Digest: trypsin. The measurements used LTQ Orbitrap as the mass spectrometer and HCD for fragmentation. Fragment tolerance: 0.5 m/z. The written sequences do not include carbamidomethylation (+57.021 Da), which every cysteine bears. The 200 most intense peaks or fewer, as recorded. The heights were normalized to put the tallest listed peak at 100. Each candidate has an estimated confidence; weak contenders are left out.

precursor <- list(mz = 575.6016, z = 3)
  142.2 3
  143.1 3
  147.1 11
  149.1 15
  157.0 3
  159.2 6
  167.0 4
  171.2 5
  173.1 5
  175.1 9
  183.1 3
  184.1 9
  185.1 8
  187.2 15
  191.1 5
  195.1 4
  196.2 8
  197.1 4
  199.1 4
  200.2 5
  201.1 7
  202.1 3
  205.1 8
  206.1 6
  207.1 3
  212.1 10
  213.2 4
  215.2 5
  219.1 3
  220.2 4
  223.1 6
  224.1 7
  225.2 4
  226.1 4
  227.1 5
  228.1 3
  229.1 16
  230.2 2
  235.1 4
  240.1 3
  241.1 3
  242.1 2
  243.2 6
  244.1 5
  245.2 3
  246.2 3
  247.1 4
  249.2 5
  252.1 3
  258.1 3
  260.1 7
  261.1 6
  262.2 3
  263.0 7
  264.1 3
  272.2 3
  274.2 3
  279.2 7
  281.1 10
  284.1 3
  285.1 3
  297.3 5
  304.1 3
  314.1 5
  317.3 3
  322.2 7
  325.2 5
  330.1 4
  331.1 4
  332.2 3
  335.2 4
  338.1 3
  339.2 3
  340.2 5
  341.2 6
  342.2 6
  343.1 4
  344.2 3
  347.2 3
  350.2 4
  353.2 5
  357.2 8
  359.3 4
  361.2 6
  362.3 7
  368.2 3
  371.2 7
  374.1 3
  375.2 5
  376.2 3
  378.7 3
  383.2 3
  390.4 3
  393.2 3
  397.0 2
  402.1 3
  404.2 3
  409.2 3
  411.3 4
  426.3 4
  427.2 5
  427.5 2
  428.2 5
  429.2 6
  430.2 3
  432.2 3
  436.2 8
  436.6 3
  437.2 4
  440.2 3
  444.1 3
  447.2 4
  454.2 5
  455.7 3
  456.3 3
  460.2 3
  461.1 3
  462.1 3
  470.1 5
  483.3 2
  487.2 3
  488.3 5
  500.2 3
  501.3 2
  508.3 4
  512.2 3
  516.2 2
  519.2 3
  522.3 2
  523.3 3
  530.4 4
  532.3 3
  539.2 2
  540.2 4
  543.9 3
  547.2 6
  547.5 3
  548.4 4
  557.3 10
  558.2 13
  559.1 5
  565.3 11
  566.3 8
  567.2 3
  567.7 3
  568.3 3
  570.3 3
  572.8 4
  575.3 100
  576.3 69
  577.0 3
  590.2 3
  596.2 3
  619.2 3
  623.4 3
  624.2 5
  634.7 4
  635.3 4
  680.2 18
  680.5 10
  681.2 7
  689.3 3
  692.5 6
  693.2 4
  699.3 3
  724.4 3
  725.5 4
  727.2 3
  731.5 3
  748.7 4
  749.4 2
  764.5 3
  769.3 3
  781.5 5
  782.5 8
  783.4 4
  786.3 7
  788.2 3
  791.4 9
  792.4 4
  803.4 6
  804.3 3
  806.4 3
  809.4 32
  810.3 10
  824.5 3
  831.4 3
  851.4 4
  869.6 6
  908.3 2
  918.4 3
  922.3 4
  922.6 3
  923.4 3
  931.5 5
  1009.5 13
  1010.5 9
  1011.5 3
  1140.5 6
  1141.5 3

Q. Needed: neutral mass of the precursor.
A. It comes to 1723.783 Da, via (m/z − 1.00728) × 3.

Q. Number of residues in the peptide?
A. It has 14 residues.

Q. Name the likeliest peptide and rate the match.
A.
* NNLDKMSIEDENFR (0.99)

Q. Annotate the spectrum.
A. 175.1 -> y(1), 201.1 -> a(2), 212.1 -> b(2)-NH3, 229.1 -> b(2), 314.1 -> a(3), 322.2 -> y(2), 436.2 -> y(3), 523.3 -> b(9) 2+, 557.3 -> a(5), 565.3 -> y(4), 680.2 -> y(5), 692.5 -> y(11) 2+, 803.4 -> b(7), 804.3 -> b(7) isotope, 809.4 -> y(6), 810.3 -> y(6) isotope, 1009.5 -> y(8), 1010.5 -> y(8) isotope, 1140.5 -> y(9), 1141.5 -> y(9) isotope

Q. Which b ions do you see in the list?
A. b2, b7 and b9.

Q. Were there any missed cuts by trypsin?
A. 1 left uncut: after K5.

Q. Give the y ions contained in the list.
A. y1, y2, y3, y4, y5, y6, y8, y9 and y11.